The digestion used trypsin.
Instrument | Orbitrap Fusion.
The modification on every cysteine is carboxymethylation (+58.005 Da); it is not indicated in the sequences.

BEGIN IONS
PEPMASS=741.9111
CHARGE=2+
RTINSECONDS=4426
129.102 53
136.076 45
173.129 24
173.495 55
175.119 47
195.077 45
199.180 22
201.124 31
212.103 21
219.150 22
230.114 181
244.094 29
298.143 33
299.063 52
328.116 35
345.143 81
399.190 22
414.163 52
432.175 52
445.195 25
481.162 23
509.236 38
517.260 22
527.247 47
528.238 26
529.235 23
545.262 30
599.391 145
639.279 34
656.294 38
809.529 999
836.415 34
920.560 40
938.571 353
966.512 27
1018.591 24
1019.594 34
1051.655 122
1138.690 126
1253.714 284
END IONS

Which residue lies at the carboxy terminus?
Arginine, written R.

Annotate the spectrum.
ion	m/z
y1 +R	175.119
y5	599.391
y7 +PL	809.529
y8 +E	938.571
y9 +L	1051.655
y10 +S	1138.690
y11 +D	1253.714
b2 +TQ	230.114
b3 +D	345.143
b4 +S	432.175
b5 +L	545.262
y8-18	920.560
b2-18	212.103
b3-17	328.116
b4-18	414.163
b5-18	527.247
b5-17	528.238
b6-18	656.294
int. SL-28	173.129
int. SL	201.124
int. QD	244.094
int. DSLE	445.195

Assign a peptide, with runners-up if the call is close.
TQDSLEPLPTILR
Assignment confidence: confident

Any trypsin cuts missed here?
It has none.